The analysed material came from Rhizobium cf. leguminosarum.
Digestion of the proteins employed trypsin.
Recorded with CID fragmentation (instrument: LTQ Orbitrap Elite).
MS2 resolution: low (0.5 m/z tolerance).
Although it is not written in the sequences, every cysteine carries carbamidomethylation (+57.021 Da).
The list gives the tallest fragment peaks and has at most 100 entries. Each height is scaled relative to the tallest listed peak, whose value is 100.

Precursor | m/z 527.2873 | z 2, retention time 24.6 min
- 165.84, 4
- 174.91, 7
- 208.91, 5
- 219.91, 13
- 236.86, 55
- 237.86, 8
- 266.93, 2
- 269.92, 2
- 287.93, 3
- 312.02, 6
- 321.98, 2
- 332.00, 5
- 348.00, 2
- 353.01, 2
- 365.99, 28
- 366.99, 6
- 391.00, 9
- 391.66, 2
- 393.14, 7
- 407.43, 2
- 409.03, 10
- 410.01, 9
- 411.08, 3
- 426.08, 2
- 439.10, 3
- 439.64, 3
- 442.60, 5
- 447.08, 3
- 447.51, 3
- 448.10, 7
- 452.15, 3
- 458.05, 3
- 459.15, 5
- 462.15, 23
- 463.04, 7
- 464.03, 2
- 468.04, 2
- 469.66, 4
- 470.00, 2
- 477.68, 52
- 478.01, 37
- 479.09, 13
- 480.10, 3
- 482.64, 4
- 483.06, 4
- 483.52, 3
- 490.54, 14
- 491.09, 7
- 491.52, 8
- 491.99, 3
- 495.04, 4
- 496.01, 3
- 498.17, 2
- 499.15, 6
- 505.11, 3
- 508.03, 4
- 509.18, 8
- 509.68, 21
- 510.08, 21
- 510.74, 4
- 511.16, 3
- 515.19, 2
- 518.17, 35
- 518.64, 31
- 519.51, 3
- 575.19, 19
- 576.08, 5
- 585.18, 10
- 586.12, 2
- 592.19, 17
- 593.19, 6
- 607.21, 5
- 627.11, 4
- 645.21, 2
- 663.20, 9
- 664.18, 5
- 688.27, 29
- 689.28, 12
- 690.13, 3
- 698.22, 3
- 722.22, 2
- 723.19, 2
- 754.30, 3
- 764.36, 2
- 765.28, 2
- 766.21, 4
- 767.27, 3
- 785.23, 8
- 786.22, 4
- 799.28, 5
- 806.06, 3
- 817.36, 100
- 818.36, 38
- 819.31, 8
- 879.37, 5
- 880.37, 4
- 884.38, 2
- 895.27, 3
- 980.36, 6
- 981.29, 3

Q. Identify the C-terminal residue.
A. Arginine, R.

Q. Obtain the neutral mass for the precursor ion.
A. Computed: 1052.560 Da. Method: (m/z − 1.00728) × 2.

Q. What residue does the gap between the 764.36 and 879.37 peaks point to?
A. Taking the difference yields 115.01, in agreement with aspartate (D), residue mass 115.03.

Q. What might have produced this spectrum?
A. VHELLATDR, confident, 99%

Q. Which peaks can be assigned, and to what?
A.
y1	174.91
y3	391.00
y4	462.15
y5	575.19
y6	688.27
y7	817.36
y7²⁺	409.03
y8²⁺	477.68
b2	236.86
b3	365.99
b5	592.19
b6	663.20
b7	764.36
b8	879.37
y7-H2O	799.28
b2-NH3	219.91
b3-H2O	348.00
b6-H2O	645.21
a2	208.91
precursor-H2O²⁺	518.17
b3+i	366.99
y4+i	463.04
y5+i	576.08
b5+i	593.19
b6+i	664.18
y6+i	689.28
y7+i	818.36

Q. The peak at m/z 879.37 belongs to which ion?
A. The signal at m/z 879.37 is annotated b8: the first 8 residues (VHELLATD), charge 1+.

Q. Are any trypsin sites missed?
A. Count: 0.

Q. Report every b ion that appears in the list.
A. b2, b3, b5, b6, b7 and b8.

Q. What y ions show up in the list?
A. y1, y3, y4, y5, y6, y7 and y8.